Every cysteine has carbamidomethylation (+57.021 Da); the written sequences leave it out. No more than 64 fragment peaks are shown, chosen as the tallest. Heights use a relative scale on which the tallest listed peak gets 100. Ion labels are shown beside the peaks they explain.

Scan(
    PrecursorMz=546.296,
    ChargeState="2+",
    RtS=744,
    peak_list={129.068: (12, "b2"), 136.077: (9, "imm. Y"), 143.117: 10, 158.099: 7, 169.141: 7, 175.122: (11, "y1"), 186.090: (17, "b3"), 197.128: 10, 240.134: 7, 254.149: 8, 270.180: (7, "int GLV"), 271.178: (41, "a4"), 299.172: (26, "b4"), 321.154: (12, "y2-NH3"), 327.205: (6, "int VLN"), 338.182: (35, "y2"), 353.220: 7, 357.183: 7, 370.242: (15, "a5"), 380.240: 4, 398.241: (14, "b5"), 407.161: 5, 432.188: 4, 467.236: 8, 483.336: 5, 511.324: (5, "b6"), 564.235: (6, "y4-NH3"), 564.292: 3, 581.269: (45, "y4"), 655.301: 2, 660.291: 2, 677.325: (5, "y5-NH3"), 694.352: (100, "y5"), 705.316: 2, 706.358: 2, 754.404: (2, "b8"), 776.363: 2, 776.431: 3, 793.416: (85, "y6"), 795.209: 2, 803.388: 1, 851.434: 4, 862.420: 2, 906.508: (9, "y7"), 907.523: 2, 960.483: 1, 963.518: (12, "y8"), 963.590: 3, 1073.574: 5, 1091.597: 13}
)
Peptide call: GAGLVLNEYR - firm
Elemental formula: C48H78N14O15
Monoisotopic mass: 1090.5771 Da
Intensity explained: 77%
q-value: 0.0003
Observed mass: 1090.577 Da

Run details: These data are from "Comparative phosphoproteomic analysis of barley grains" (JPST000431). Sample details: organism: Hordeum vulgare; material: seed embryo; extract: phosphopeptide enrichment (HAMMOC). The protease used was trypsin. Data acquired on TripleTOF 5600.